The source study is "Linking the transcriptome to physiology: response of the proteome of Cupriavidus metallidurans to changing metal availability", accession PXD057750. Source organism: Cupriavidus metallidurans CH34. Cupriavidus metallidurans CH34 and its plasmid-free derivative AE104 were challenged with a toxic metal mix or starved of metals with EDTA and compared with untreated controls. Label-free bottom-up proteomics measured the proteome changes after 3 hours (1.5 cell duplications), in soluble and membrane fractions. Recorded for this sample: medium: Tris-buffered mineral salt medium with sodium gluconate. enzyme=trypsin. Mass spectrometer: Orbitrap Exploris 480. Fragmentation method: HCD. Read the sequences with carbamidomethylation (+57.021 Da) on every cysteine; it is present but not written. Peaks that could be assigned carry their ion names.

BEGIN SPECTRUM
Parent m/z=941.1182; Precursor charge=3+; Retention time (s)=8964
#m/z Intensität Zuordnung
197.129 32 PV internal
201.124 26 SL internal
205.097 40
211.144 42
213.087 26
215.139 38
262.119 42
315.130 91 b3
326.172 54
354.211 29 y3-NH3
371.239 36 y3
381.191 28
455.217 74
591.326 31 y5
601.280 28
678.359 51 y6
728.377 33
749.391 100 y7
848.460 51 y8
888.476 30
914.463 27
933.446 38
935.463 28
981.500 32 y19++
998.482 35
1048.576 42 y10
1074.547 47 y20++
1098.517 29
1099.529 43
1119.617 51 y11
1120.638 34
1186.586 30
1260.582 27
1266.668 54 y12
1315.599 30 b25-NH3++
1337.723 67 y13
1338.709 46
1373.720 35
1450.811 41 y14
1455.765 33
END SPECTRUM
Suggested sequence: GEQMLDWGMGEHLAFASLVASGYPVR (confidence 0.99)
Modifications: none
Chemical formula: C126H189N33O37S2
Share of listed intensity explained: 49%
Bond coverage: 13 of 25
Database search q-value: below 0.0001
Observed mass: 2820.333 Da